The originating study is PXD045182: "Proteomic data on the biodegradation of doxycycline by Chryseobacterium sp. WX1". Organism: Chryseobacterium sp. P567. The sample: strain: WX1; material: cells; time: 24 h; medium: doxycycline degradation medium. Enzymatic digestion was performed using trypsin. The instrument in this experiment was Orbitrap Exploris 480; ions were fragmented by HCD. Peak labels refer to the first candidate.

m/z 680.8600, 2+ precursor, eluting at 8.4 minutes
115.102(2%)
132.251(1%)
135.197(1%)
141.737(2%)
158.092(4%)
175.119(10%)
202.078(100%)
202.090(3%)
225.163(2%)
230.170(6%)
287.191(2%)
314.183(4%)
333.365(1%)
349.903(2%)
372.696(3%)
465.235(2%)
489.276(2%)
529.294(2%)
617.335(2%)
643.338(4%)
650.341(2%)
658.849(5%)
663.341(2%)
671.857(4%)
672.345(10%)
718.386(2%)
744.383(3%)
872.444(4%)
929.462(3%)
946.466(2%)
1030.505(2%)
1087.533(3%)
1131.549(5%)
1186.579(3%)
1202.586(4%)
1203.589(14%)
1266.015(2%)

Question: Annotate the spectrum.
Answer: {"175.119": "y1 +R", "489.276": "y5", "617.335": "y6 +Q", "718.386": "y7 +T", "946.466": "y9 +NN", "287.191": "b1 +[TMT6plex]-G", "529.294": "b3 +QN", "643.338": "b4 +N", "744.383": "b5 +T", "872.444": "b6 +Q", "929.462": "b7 +G", "1030.505": "b8 +T", "1087.533": "b9 +G", "158.092": "y1-17", "314.183": "y3-17", "671.857": "precursor-18(2+)", "672.345": "precursor-17(2+)", "230.170": "whole tag"}

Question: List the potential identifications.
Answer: [TMT6plex]-GQNNTQGTGVR
Confidence: very strong